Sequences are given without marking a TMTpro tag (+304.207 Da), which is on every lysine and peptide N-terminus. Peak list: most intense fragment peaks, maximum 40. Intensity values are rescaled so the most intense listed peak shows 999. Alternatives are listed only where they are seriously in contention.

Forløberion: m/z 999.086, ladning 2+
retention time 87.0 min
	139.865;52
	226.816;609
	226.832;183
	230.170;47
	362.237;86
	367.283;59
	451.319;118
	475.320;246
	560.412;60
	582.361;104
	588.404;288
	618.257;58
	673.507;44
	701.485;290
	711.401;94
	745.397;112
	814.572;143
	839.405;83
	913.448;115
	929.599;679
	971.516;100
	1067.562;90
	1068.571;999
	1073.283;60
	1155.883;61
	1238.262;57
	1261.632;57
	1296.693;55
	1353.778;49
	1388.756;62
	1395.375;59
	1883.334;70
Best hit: GLILIDPPYEMK (confident, 99%)
Molecular formula: C81[13C]14H155N15[15N]4O24S
Calculated mass: 1996.1564 Da
Matched intensity: 64%
Precursor neutral mass: 1996.157 Da
Order taken from the database: P8-Y9
Labelled peaks:
m/z 362.237: b1+
m/z 451.319: y1+
m/z 475.320: b2+
m/z 560.412: a3+
m/z 582.361: y2+
m/z 588.404: b3+
m/z 618.257: internal PPYEM
m/z 701.485: b4+
m/z 711.401: y3+
m/z 814.572: b5+
m/z 929.599: b6+
m/z 971.516: y5+
m/z 1068.571: y6+
m/z 1296.693: y8+

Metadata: Cleaved with trypsin. Mass spectrometer used: Orbitrap Fusion Lumos.